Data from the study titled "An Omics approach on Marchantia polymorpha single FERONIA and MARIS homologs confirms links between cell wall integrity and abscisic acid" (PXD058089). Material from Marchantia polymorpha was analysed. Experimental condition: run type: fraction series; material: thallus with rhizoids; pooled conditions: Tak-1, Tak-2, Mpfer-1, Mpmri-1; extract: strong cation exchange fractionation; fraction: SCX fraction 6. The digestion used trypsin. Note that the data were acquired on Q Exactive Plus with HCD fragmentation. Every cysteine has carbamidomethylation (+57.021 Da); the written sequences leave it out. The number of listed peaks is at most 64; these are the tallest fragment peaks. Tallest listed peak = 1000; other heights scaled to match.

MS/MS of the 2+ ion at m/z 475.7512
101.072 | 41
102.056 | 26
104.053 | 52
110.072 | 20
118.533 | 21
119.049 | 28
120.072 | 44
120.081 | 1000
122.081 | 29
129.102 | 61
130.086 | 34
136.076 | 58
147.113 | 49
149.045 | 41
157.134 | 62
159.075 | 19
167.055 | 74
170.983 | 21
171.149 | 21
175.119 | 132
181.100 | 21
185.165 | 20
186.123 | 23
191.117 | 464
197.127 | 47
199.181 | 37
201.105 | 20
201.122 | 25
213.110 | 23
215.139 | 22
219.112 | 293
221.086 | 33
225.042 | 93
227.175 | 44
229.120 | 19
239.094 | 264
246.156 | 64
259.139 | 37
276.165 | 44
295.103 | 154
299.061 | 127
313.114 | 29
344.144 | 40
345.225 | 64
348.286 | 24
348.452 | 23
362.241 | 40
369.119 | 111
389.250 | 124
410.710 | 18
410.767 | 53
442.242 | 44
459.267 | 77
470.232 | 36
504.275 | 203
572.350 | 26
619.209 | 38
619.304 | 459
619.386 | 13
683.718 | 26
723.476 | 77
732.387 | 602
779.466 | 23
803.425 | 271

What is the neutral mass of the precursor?
949.488 Da, which is the difference m/z − 1.00728 multiplied by 2.

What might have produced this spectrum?
FAIDDITR
Confidence: high

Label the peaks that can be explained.
F immonium = 120.08; y1+ = 175.12; a2+ = 191.12; int(IT-H2O) = 197.13; int(ID-CO) = 201.12; int(IT) = 215.14; b2+ = 219.11; int(ID) = 229.12; y2-NH3+ = 259.14; y2+ = 276.17; int(IDD) = 344.14; y3+ = 389.25; y4+ = 504.28; y5+ = 619.30; y6+ = 732.39; y7+ = 803.43

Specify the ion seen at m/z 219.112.
mz=219.112; ion=b2+; description=the first 2 residues (FA), charge 1+